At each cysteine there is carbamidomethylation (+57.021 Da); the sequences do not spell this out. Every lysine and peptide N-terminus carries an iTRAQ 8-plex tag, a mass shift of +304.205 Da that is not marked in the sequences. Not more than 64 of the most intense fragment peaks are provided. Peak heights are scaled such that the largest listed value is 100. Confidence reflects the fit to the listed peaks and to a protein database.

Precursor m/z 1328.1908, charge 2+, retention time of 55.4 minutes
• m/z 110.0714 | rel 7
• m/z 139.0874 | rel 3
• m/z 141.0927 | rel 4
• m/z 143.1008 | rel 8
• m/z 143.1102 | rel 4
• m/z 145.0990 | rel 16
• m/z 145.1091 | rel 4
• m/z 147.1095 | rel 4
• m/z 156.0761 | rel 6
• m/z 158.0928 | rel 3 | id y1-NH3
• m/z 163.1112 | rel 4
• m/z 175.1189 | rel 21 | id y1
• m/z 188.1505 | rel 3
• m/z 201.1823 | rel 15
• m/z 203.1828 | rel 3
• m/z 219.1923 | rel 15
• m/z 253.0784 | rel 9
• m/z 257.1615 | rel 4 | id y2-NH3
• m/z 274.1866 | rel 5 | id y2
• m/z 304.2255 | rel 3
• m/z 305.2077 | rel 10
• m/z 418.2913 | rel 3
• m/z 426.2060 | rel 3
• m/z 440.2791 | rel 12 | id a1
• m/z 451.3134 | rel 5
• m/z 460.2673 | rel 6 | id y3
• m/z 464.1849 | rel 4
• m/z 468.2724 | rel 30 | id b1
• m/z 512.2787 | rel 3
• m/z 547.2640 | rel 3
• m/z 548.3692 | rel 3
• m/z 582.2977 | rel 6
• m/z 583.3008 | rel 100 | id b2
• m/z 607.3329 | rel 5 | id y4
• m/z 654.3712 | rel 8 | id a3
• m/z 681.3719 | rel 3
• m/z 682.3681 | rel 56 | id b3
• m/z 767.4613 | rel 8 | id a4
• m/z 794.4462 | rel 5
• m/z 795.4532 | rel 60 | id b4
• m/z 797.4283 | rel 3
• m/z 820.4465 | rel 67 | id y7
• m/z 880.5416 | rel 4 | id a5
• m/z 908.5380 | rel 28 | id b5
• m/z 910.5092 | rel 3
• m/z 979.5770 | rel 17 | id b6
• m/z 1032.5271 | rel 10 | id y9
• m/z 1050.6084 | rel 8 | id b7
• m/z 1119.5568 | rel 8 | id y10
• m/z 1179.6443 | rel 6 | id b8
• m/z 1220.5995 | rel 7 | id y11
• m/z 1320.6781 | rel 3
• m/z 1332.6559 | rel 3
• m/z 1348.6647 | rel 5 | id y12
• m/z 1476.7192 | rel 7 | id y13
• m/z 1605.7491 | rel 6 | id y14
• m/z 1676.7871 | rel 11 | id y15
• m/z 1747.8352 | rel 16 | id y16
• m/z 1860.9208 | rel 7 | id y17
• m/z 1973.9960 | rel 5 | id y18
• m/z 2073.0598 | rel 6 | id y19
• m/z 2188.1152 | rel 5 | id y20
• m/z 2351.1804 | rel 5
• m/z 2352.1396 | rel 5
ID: YDVLIAAEQQTSPDGGVFWVR [secure]
Modifications: only the fixed ones
Calculated monoisotopic mass: 2654.3647 Da
Share of listed intensity explained: 75%
Bond coverage: 17 of 20
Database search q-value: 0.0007
Order taken from the database: P13-D14, G15-V17

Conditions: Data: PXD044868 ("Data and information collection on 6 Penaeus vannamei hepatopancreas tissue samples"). Source species: Penaeus vannamei. Protein cleavage by trypsin. The mass spectrometer was Q Exactive HF.